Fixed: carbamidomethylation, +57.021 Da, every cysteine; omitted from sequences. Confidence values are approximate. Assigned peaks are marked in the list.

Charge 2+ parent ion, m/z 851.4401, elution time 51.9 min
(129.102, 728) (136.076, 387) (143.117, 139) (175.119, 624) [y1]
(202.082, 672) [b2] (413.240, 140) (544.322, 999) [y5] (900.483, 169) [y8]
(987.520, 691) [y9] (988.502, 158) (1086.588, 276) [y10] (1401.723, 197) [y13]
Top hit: SNVTDVVSQIDPSGKR
Chance of being right: 0.90
Close rivals: none close
Elemental formula: C70H120N22O27; Monoisotopic mass: 1700.8693 Da; Precursor mass error: -2.2 ppm; Matched intensity: 70%; Protein's organism: Dreissena polymorpha; Order not shown by the fragments: S1-N2, T4-V6, Q9-D11, P12-K15

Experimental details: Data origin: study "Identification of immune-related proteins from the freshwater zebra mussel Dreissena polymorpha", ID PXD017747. The sample originates from Dreissena polymorpha. The peptides come from proteins digested with trypsin. Run on Q Exactive HF.